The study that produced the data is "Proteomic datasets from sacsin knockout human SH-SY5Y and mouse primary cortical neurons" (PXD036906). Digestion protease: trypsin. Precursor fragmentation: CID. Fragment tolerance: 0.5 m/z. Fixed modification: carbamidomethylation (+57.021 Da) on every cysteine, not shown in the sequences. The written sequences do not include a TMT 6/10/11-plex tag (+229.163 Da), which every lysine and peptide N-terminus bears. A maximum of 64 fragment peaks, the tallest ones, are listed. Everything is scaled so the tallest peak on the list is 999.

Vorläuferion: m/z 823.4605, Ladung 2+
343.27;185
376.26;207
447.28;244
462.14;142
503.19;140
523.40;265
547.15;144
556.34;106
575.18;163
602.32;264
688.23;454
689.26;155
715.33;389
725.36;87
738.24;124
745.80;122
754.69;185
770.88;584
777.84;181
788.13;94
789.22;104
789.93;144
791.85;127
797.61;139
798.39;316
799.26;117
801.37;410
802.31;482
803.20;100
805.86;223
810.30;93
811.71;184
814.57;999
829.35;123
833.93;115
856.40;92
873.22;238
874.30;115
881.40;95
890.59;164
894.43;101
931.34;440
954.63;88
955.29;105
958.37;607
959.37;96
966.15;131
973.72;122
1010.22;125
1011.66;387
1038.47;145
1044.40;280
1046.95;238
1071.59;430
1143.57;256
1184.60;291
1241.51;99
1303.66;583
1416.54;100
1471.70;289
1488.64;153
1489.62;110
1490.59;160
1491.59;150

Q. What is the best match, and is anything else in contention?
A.
  LCVLNEILGTER: very high, 99%

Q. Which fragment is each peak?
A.
precursor-H2O++: 814.57
b6+: 958.37
y11+: 1303.66
y6+: 688.23
y8+: 931.34
b7+: 1071.59
a5+: 801.37
b4+: 715.33
b8+: 1184.60
b11+: 1471.70
y9+: 1044.40
b3+: 602.32
y10+: 1143.57
b1+: 343.27
y5+: 575.18
y6+ M+1: 689.26
y4+: 462.14
b2+: 503.19
b5+: 829.35
b9+: 1241.51
b6+ M+1: 959.37